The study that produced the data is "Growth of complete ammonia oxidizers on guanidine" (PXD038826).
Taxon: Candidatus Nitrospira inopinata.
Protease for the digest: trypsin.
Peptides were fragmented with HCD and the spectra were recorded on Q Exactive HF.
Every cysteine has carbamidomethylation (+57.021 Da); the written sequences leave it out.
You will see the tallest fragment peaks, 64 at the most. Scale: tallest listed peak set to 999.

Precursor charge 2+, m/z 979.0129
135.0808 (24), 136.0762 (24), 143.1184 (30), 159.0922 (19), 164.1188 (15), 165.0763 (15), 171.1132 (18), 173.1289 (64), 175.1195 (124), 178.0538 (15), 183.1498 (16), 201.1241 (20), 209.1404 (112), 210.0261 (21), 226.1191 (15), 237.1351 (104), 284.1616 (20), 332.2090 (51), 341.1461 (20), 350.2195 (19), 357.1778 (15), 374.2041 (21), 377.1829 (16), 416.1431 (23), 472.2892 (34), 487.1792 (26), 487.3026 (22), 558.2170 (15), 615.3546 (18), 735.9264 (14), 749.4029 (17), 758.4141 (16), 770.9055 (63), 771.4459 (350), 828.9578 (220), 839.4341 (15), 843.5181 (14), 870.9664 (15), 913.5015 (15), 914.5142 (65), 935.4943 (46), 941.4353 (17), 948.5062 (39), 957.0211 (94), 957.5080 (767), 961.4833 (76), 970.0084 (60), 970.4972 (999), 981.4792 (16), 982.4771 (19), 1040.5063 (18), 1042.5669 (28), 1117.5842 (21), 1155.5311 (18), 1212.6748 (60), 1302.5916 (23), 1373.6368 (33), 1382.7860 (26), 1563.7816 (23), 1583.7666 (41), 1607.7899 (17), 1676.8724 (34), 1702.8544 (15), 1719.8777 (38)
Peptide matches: {"[Carbamyl]-AADDAAGLGLSESLRAQIR": 0.35}
Explained peaks:
* 175.1195 = y1
* 487.3026 = y4
* 843.5181 = y7
* 615.3546 = y11^2
* 735.9264 = y14^2
* 771.4459 = y15^2
* 828.9578 = y16^2
* 416.1431 = b4
* 487.1792 = b5
* 558.2170 = b6
* 1042.5669 = y9-NH3
* 1212.6748 = y11-NH3
* 1382.7860 = y13-NH3
* 970.0084 = parent-H2O^2
* 970.4972 = parent-NH3^2
* 143.1184 = GL-CO internal
* 171.1132 = GL internal
* 173.1289 = LS-CO internal
* 201.1241 = LS internal